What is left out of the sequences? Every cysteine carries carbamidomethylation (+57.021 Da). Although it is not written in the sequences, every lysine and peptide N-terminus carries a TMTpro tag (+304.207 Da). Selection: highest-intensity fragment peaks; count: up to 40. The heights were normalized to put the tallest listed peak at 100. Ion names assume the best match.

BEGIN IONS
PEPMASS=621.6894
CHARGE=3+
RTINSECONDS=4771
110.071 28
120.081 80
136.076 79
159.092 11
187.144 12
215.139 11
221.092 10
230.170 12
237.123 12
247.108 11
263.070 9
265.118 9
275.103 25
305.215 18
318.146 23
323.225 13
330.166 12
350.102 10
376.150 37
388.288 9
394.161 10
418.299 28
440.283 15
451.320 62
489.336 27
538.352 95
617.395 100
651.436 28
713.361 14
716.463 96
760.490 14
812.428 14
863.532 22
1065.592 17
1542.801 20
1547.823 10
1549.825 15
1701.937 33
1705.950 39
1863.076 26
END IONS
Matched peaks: 451.320 y1, 538.352 y2, 651.436 y3, 418.299 b1, 489.336 b2, 617.395 b3, 716.463 b4, 863.532 b5, 1065.592 b7, 263.070 internal-DM[Oxidation], 350.102 internal-SDM[Oxidation], 120.081 imm. F, 305.215 whole tag
Peptide call: LAQVFSDM[Oxidation]ISK
Match confidence: very strong
Next best: none
PTMs: oxidation on M8
Source protein: Transferrin receptor protein 1 (Tfrc, Q99376)
Position in protein: 430-440
Species: Rattus norvegicus

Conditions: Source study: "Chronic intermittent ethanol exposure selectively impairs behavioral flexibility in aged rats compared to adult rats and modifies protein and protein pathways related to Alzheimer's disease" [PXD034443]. Source species: Rattus norvegicus. Sample details: material: hippocampus; time: aged (70 weeks old at start); tmt mix: ethanol gavage and water gavage rats; fraction: 14. Digestion: trypsin. Which instrument? Q Exactive HF.